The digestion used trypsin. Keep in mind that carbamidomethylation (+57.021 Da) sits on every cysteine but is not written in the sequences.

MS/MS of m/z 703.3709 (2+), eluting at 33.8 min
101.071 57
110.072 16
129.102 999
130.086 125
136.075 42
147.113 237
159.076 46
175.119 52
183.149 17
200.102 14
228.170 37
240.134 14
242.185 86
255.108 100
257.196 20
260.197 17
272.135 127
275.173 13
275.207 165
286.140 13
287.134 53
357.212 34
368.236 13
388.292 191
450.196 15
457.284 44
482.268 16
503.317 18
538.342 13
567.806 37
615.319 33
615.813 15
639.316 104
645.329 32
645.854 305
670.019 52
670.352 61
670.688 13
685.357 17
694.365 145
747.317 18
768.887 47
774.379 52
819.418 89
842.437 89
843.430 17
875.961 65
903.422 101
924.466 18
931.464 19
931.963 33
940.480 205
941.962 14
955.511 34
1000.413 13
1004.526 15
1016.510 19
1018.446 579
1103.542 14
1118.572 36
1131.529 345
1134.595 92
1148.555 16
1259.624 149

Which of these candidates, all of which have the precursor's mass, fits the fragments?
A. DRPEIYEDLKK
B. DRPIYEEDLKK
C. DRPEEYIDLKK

B; DRPIYEEDLKK.

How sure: confident, 99%
Marked peaks: y1-H2O (129.102); b8 (1018.446); b9 (1131.529); y10++ (645.854); y1 (147.113); y3 (388.292); y2 (275.207); b10 (1259.624); precursor-H2O++ (694.365); b2 (272.135); y1-NH3 (130.086); b7 (903.422); b2-NH3 (255.108); y9 (1134.595); LK internal (242.185); b6 (774.379); imm(Y) (136.075); y9++ (567.806); DLK internal (357.212); b5 (645.329); y2-H2O (257.196); PIYEED internal (747.317); y7 (924.466); y4 (503.317); b4 (482.268); a9 (1103.542)